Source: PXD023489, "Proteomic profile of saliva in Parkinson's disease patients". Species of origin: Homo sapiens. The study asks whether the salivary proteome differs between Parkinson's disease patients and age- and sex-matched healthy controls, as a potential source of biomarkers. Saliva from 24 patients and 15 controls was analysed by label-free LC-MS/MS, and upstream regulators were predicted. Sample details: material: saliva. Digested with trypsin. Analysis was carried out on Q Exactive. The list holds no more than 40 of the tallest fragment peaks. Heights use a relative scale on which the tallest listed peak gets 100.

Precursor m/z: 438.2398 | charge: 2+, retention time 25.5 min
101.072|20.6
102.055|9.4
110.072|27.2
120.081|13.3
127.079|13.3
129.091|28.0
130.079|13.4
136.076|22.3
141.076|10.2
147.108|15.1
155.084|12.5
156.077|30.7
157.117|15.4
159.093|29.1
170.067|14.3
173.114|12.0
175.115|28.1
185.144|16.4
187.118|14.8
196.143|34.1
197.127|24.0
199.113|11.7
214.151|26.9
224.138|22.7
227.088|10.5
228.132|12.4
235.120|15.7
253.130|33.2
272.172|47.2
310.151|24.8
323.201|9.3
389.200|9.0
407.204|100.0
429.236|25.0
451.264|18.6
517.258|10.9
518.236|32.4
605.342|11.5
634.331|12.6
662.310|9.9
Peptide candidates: {"QLVQPGPH": 0.99}
Mods: none | Molecular formula: C39H62N12O11 | Mass error: -1.2 ppm | Intensity explained: 44% | Protein: Serine protease 27 (PRSS27, Q9BQR3) | Protein positions: 94-101 | Protein's organism: Homo sapiens | Peptide ends: one end was not made by the enzyme | Residues whose order the peaks leave open: Q1-L2, V3-Q4
Peak labels:
| m/z | ion |
|---|---|
| 101.07 | a1 |
| 110.07 | H immonium |
| 156.08 | y1 |
| 224.14 | b2-H2O |
| 235.12 | y2-H2O |
| 253.13 | y2 |
| 310.15 | y3 |
| 407.20 | y4 |
| 429.24 | precursor-H2O^2+ |
| 451.26 | b4-H2O |
| 518.24 | y5-NH3 |
| 605.34 | b6-H2O |
| 634.33 | y6 |